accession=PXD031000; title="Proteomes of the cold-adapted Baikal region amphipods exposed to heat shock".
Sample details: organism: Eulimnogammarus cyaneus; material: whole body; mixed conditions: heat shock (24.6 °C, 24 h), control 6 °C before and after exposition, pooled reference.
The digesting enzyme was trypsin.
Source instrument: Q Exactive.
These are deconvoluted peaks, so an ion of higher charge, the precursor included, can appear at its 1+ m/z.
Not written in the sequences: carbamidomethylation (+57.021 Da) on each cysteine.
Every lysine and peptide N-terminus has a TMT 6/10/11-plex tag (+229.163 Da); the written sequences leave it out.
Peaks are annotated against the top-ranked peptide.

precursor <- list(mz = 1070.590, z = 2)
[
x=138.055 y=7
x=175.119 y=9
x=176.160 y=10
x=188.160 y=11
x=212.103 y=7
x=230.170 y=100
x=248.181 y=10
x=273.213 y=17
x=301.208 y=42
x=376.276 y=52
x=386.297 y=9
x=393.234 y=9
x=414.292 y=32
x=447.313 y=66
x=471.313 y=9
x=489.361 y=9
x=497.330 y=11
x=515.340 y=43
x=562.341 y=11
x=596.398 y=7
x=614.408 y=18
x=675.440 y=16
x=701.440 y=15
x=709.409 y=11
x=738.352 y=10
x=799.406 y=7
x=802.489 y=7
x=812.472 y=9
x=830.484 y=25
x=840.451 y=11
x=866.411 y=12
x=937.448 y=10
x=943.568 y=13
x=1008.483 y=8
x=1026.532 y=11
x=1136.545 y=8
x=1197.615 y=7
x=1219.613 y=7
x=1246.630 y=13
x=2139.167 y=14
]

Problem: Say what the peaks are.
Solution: y1 (376.276), y2 (447.313), y3 (562.341), y4 (709.409), y5 (840.451), y8 (1197.615), b1 (301.208), b2 (414.292), b3 (515.340), b4 (614.408), b5 (701.440), b6 (830.484), b7 (943.568), b3-H2O (497.330), b4-H2O (596.398), b6-H2O (812.472), a1 (273.213), a2 (386.297), a6 (802.489), intact tag (230.170)

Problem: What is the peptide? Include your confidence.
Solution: ALTVSELTQQMFDAK
Match confidence: 0.99
Runners-up: n/a

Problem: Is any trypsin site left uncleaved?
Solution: There are none.